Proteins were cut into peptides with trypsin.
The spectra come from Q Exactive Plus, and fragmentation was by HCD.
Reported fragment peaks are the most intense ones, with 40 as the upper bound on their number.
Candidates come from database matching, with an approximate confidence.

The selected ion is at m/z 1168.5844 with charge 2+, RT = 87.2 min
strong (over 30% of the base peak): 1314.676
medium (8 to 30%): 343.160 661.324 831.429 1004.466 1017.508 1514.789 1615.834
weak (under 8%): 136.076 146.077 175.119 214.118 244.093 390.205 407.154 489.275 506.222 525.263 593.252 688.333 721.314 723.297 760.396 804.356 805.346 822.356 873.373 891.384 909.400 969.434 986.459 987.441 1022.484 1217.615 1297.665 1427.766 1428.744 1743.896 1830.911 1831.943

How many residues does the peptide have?
It has 21 residues.

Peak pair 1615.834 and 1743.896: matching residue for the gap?
The residue mass of glutamine (Q) is 128.059, which matches the gap of 128.062.

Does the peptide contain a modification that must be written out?
No modifications to list.

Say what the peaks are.
y_1 175.119
y_3 390.205
y_4 489.275
y_6 661.324
y_7 760.396
y_8 831.429
y_9 1017.508
y_11 1217.615
y_12 1314.676
y_13 1427.766
y_14 1514.789
y_15 1615.834
y_16 1743.896
y_17 1830.911
b_2 214.118
b_3 343.160
b_4 506.222
b_5 593.252
b_6 721.314
b_7 822.356
b_8 909.400
b_9 1022.484
y_12-NH3 1297.665
b_7-H2O 804.356
b_7-NH3 805.346
b_8-H2O 891.384
b_9-H2O 1004.466
internal NE 244.093
internal NEY 407.154
immonium Y 136.076

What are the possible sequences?
VNEYSQTSIPSIWAVGDVTNR (0.99)

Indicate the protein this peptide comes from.
Glutathione reductase (Mp_1g25390, A0AAF6AU61), residues 314 to 334; the same sequence is also encoded elsewhere (other genes: 1).

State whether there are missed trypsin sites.
There are none.

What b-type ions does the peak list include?
b2, b3, b4, b5, b6, b7, b8 and b9.